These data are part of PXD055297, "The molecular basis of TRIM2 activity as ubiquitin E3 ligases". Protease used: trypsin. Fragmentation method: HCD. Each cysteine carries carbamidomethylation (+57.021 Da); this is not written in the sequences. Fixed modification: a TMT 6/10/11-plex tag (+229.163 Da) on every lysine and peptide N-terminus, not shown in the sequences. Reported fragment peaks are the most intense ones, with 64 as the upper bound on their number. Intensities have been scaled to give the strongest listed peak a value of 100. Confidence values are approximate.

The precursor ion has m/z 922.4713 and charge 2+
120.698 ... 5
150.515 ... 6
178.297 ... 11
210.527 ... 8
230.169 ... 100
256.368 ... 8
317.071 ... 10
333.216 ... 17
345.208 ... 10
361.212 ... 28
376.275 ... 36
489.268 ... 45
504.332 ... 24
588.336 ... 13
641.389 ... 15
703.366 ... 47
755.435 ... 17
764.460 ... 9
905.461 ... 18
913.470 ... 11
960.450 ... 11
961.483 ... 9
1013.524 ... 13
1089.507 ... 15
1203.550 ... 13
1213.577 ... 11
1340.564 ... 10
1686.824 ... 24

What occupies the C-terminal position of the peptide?
Lysine, i.e. K.

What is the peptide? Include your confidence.
MQVDQEEGGHQK, 0.99

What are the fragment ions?
376.275 = y1, 504.332 = y2, 641.389 = y3, 755.435 = y5, 1013.524 = y7, 361.212 = b1, 489.268 = b2, 588.336 = b3, 703.366 = b4, 1089.507 = b7, 1203.550 = b9, 333.216 = a1, 913.470 = precursor-18^2, 230.169 = tag ion

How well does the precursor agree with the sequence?
The error is -1.1 ppm relative to the theoretical m/z of 922.4723.

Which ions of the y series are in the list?
y1, y2, y3, y5 and y7.

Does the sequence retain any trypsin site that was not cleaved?
There are none.

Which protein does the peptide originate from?
Heat shock 70 kDa protein 4L (Hspa4l, P48722, Mus musculus), residues 528 to 539.